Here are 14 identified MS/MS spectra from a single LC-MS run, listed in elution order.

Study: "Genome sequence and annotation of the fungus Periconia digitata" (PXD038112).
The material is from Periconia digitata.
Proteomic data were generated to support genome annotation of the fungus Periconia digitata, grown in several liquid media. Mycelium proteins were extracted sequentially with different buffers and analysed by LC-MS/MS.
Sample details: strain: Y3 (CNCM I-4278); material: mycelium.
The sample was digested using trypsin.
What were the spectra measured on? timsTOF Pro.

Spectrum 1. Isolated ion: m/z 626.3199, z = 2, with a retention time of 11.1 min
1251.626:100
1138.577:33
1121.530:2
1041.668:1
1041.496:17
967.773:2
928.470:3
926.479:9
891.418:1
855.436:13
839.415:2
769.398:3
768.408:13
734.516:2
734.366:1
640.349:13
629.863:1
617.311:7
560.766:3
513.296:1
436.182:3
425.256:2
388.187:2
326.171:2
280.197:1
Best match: LPDASQGASHIR
Confidence: confident, 99%
Other candidates: nothing close
Backbone bonds with an ion: 7 of 11; Protein's organism: Periconia digitata; Order taken from the database: G7-S9, H10-R12
Peaks accounted for: {"b(3)": 326.171, "y(3)": 425.256, "parent-H2O++": 617.311, "y(6)": 640.349, "y(7)": 768.408, "y(8)": 855.436, "y(9)": 926.479, "y(10)": 1041.496, "y(11)-NH3": 1121.530, "y(11)": 1138.577}

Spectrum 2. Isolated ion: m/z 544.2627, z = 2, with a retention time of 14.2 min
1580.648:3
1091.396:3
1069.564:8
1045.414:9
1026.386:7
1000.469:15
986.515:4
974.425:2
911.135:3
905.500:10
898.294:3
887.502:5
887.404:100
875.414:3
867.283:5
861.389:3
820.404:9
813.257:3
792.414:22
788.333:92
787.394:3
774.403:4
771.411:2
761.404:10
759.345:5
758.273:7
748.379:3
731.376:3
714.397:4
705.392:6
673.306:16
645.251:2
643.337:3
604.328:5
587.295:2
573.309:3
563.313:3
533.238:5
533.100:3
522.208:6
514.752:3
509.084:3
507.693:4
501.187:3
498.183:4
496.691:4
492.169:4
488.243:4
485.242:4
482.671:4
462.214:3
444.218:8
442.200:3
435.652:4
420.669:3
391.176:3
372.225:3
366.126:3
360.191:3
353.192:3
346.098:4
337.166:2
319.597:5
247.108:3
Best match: SLVDDDAAGPK
Confidence: fairly confident, 90%
Other candidates: nothing close
Backbone bonds with an ion: 5 of 10; Protein's organism: Periconia digitata; Order taken from the database: D5-A7, A8-K11
Peaks accounted for: {"y(7)++": 337.166, "y(4)": 372.225, "y(7)": 673.306, "y(8)": 788.333, "y(9)": 887.404, "y(10)": 1000.469}

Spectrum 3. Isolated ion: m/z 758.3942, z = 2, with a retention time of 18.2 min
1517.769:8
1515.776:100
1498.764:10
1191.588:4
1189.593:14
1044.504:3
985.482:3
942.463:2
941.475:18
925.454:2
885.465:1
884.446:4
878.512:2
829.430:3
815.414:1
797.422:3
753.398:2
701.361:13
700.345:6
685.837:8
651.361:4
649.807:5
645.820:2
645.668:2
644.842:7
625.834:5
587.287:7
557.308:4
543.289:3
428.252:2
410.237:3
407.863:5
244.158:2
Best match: NLVTFGSQHNGITK
Confidence: fairly confident, 90%
Other candidates: nothing close
Backbone bonds with an ion: 6 of 13; Protein's organism: Periconia digitata; Order taken from the database: N1-L2, Q8-K14
Peaks accounted for: {"b(4)-H2O": 410.237, "b(4)": 428.252, "b(5)-H2O": 557.308, "y(12)++": 644.842, "y(6)-H2O": 651.361, "b(7)-H2O": 701.361, "y(7)": 797.422, "b(8)-H2O": 829.430, "y(8)": 884.446, "y(9)": 941.475, "y(11)": 1189.593, "parent": 1515.776}

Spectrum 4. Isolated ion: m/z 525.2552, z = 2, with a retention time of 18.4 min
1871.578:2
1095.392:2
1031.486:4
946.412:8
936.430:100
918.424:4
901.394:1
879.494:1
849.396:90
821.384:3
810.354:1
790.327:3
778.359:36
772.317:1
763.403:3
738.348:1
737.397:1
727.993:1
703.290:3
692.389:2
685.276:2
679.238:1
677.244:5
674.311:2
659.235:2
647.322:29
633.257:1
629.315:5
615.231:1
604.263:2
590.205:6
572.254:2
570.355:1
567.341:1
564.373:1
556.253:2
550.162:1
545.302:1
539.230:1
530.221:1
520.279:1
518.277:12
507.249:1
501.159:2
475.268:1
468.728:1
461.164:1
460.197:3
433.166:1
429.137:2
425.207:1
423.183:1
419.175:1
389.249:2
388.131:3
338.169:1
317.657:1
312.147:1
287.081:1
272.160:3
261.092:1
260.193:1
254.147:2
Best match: LSAMEEELK
Confidence: confident, 99%
Other candidates: nothing close
Backbone bonds with an ion: 6 of 8; Protein's organism: Periconia digitata; Order taken from the database: L8-K9
Peaks accounted for: {"b(3)-H2O": 254.147, "y(2)": 260.193, "b(3)": 272.160, "internal EEE": 388.131, "y(7)++": 425.207, "y(8)++": 468.728, "y(4)": 518.277, "y(5)-H2O": 629.315, "y(5)": 647.322, "b(7)-H2O": 772.317, "y(6)": 778.359, "b(7)": 790.327, "y(7)": 849.396, "y(8)-H2O": 918.424, "y(8)": 936.430}

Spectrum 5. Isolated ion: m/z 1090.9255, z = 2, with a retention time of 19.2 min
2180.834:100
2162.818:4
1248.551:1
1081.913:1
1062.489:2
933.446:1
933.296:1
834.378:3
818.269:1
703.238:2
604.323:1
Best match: ADEEEEDDGEEVDDSGLEAK
Confidence: fairly confident, 90%
Other candidates: nothing close
Backbone bonds with an ion: 7 of 19; Protein's organism: Periconia digitata; Order taken from the database: A1-E6, G9-E10, S15-K20
Peaks accounted for: {"y(6)": 604.323, "b(6)": 703.238, "b(7)": 818.269, "y(8)": 834.378, "b(8)": 933.296, "y(9)": 933.446, "y(10)": 1062.489, "parent-H2O++": 1081.913, "y(12)": 1248.551, "parent": 2180.834}

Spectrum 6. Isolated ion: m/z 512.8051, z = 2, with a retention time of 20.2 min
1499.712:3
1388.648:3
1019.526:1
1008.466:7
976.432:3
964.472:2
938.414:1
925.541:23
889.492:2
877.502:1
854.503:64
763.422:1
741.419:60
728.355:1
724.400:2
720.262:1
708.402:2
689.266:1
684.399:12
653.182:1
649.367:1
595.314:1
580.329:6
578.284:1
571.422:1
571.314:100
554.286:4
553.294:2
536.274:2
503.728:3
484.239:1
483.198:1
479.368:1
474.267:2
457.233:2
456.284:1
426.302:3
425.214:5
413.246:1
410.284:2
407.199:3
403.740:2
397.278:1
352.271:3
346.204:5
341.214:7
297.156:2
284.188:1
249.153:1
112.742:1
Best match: VALGIPQAQK
Confidence: confident, 99%
Other candidates: nothing close
Backbone bonds with an ion: 7 of 9; Protein's organism: Periconia digitata; Order taken from the database: A8-K10
Peaks accounted for: {"internal PQA": 297.156, "b(4)": 341.214, "y(3)": 346.204, "internal PQAQ": 425.214, "y(4)-NH3": 457.233, "y(4)": 474.267, "y(5)-NH3": 554.286, "y(5)": 571.314, "y(6)": 684.399, "y(7)-NH3": 724.400, "y(7)": 741.419, "y(8)": 854.503, "y(9)": 925.541}

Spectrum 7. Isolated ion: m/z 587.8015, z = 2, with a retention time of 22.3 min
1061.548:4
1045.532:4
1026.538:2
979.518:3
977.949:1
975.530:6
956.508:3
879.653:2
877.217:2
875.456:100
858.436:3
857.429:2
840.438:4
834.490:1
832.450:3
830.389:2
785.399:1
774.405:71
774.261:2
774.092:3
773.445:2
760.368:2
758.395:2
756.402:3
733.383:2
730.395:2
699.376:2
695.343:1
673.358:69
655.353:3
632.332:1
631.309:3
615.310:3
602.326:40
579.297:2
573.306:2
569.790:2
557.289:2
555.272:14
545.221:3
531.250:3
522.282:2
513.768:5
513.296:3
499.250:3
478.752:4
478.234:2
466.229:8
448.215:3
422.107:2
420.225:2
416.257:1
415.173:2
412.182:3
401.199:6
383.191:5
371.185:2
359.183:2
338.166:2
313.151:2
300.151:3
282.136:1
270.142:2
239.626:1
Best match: (+42.01)-ASVTTAGEAVAR
Confidence: confident, 99%
Other candidates: nothing close
Backbone bonds with an ion: 7 of 11; Protein's organism: Periconia digitata; Order taken from the database: S2-V3, G7-E8, V10-R12
Peaks accounted for: {"b(3)": 300.151, "b(4)-H2O": 383.191, "b(4)": 401.199, "y(4)": 416.257, "y(10)-H2O++": 478.752, "y(11)-H2O++": 522.282, "b(6)-H2O": 555.272, "parent-NH3++": 579.297, "y(6)": 602.326, "y(7)-H2O": 655.353, "y(7)": 673.358, "y(8)-H2O": 756.402, "y(8)": 774.405, "b(9)": 830.389, "y(9)-H2O": 857.429, "y(9)-NH3": 858.436, "y(9)": 875.456, "y(10)-H2O": 956.508, "y(11)": 1061.548}

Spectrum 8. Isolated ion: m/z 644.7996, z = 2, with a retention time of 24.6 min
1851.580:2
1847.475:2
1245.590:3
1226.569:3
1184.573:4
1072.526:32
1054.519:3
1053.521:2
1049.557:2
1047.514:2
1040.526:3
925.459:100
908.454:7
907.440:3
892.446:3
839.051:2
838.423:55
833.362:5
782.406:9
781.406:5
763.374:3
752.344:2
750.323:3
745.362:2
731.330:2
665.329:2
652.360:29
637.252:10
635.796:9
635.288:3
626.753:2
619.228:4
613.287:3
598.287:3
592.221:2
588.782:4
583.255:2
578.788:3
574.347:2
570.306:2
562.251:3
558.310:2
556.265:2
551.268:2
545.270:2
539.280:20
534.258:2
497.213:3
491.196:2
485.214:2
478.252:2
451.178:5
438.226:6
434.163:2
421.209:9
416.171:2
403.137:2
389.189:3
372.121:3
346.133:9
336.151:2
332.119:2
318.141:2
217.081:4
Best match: DTFSGEITQYK
Confidence: confident, 99%
Other candidates: nothing close
Backbone bonds with an ion: 7 of 10; Protein's organism: Periconia digitata; Order taken from the database: D1-T2, Q9-K11
Peaks accounted for: {"b(2)": 217.081, "a(3)": 336.151, "b(3)-H2O": 346.133, "y(3)-NH3": 421.209, "y(3)": 438.226, "b(4)": 451.178, "y(4)": 539.280, "y(10)-NH3++": 578.788, "b(6)-H2O": 619.228, "parent-H2O++": 635.796, "b(6)": 637.252, "y(5)": 652.360, "b(7)": 750.323, "y(6)": 781.406, "b(8)-H2O": 833.362, "y(7)": 838.423, "y(8)-H2O": 907.440, "y(8)-NH3": 908.454, "y(8)": 925.459, "y(9)-H2O": 1054.519, "y(9)": 1072.526}

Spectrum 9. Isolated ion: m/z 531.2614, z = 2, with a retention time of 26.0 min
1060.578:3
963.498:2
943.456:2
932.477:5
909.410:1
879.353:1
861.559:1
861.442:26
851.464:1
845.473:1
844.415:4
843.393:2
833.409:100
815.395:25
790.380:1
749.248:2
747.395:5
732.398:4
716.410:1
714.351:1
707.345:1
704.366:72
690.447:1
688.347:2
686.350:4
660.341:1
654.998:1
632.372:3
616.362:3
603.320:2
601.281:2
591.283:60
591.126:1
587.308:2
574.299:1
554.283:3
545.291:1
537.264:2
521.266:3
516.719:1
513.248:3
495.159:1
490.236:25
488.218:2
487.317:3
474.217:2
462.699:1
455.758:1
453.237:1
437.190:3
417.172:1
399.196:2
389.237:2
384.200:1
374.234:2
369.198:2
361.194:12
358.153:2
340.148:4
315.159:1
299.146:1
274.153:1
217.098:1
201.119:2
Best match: EVELTEWR
Confidence: confident, 99%
Other candidates: nothing close
Backbone bonds with an ion: 6 of 7; Protein's organism: Periconia digitata; Order taken from the database: W7-R8
Peaks accounted for: {"a(2)": 201.119, "b(3)-H2O": 340.148, "y(2)": 361.194, "internal TEW": 417.172, "y(3)": 490.236, "y(4)": 591.283, "y(5)-H2O": 686.350, "y(5)": 704.366, "y(6)-H2O": 815.395, "y(6)": 833.409, "y(7)": 932.477}
Another precursor seems to contribute: SINMEILNK, charge 2, m/z 531.28; its peaks: y(3) 374.234, y(4) 487.317, y(5) 616.362, y(6) 747.395, y(7) 861.442

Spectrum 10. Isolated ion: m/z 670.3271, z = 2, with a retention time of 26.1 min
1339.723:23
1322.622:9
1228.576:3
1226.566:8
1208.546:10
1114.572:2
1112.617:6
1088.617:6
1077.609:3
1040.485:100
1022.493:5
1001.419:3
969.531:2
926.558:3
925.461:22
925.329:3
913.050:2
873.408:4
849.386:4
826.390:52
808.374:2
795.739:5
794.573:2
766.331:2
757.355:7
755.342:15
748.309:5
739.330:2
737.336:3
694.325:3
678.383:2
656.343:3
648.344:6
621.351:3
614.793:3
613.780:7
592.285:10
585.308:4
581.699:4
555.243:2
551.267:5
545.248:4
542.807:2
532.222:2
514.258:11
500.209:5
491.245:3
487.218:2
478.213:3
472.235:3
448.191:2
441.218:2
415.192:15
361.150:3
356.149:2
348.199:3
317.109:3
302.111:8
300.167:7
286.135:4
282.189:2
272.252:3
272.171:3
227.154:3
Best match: LWDVAYTNTEK
Confidence: confident, 99%
Other candidates: nothing close
Backbone bonds with an ion: 7 of 10; Protein's organism: Periconia digitata; Order taken from the database: N8-K11
Peaks accounted for: {"a(2)": 272.171, "internal DVA": 286.135, "b(2)": 300.167, "internal WD": 302.111, "b(3)": 415.192, "y(4)": 491.245, "b(4)": 514.258, "b(5)": 585.308, "y(5)": 592.285, "y(10)++": 613.780, "y(6)-H2O": 737.336, "y(6)": 755.342, "y(7)-H2O": 808.374, "y(7)": 826.390, "y(8)": 925.461, "y(9)-H2O": 1022.493, "y(9)": 1040.485, "y(10)-H2O": 1208.546, "y(10)": 1226.566}

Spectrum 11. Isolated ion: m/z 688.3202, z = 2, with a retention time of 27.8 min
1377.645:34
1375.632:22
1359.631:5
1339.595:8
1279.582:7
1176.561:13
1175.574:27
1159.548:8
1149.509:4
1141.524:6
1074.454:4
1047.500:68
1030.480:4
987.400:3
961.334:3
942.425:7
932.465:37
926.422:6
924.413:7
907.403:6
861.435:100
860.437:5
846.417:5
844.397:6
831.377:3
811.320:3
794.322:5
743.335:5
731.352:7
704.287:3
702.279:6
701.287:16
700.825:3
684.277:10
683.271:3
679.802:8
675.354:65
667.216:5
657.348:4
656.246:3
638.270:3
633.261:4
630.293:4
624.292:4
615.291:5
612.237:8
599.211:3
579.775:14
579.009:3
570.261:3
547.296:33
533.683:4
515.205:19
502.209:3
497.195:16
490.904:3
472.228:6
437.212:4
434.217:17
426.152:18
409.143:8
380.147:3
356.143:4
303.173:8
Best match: EAQDAWQLMQR
Confidence: confident, 99%
Other candidates: nothing close
Backbone bonds with an ion: 8 of 10; Protein's organism: Periconia digitata; Order taken from the database: E1-A2, Q10-R11
Peaks accounted for: {"y(2)": 303.173, "b(4)-H2O": 426.152, "y(3)": 434.217, "b(5)-H2O": 497.195, "b(5)": 515.205, "y(4)": 547.296, "y(9)-NH3++": 579.775, "y(10)-NH3++": 615.291, "y(5)": 675.354, "parent-NH3++": 679.802, "b(6)-H2O": 683.271, "b(6)": 701.287, "b(7)-H2O": 811.320, "y(6)-NH3": 844.397, "y(6)": 861.435, "b(8)-H2O": 924.413, "y(7)": 932.465, "b(8)": 942.425, "y(8)-NH3": 1030.480, "y(8)": 1047.500, "y(9)": 1175.574, "parent": 1375.632}

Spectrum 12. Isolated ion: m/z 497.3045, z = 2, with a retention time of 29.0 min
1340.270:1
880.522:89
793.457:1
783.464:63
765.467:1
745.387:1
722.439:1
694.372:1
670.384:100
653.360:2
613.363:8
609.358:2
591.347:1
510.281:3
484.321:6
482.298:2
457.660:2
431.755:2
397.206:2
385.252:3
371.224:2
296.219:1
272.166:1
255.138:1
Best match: LPIGEVLPR
Confidence: confident, 99%
Other candidates: nothing close
Backbone bonds with an ion: 7 of 8; Protein's organism: Periconia digitata; Order taken from the database: P8-R9
Peaks accounted for: {"y(2)": 272.166, "y(3)": 385.252, "internal PIGE": 397.206, "y(8)-H2O++": 431.755, "y(4)": 484.321, "b(6)-H2O": 591.347, "b(6)": 609.358, "y(5)": 613.363, "y(6)-NH3": 653.360, "y(6)": 670.384, "b(7)": 722.439, "y(7)": 783.464, "y(8)": 880.522}

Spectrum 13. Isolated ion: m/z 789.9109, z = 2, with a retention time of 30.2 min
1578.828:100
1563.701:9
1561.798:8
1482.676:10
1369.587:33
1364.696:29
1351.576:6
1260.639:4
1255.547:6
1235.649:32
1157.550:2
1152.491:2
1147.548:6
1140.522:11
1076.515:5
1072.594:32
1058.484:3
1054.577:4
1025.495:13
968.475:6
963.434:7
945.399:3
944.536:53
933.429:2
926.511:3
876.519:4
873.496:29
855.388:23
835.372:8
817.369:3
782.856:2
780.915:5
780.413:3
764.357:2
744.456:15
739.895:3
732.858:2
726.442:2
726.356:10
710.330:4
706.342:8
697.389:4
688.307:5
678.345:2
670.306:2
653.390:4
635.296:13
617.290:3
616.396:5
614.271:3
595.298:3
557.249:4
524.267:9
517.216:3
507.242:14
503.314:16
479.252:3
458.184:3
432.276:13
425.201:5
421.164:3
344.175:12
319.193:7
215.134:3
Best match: TLEYQAEQLALATK
Confidence: confident, 99%
Other candidates: nothing close
Backbone bonds with an ion: 10 of 13; Protein's organism: Periconia digitata; Order taken from the database: T1-L2, A12-K14
Peaks accounted for: {"b(2)": 215.134, "y(3)": 319.193, "b(3)": 344.175, "y(4)": 432.276, "y(5)": 503.314, "b(4)": 507.242, "y(6)": 616.396, "b(5)-H2O": 617.290, "b(5)": 635.296, "b(6)": 706.342, "y(7)-H2O": 726.442, "y(7)": 744.456, "parent-H2O++": 780.915, "b(7)-H2O": 817.369, "b(7)": 835.372, "y(8)": 873.496, "y(9)-H2O": 926.511, "y(9)": 944.536, "b(8)": 963.434, "y(10)-H2O": 1054.577, "y(10)": 1072.594, "b(9)": 1076.515, "b(10)": 1147.548, "y(11)": 1235.649, "b(11)": 1260.639, "y(12)": 1364.696, "parent": 1578.828}

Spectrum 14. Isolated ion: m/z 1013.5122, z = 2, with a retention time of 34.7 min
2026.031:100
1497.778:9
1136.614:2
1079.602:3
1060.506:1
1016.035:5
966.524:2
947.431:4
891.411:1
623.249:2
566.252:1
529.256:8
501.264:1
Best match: AASGEIPLQVIGGPLGSGSC(+57.02)R
Confidence: fairly confident, 90%
Other candidates: nothing close
Backbone bonds with an ion: 5 of 20; Protein's organism: Periconia digitata; Order taken from the database: A1-I6, P7-V10, G13-L15, G16-R21
Peaks accounted for: {"a(6)": 501.264, "b(6)": 529.256, "y(6)": 623.249, "y(10)": 947.431, "b(10)": 966.524, "y(11)": 1060.506, "b(11)": 1079.602, "b(12)": 1136.614, "y(15)": 1497.778, "parent": 2026.031}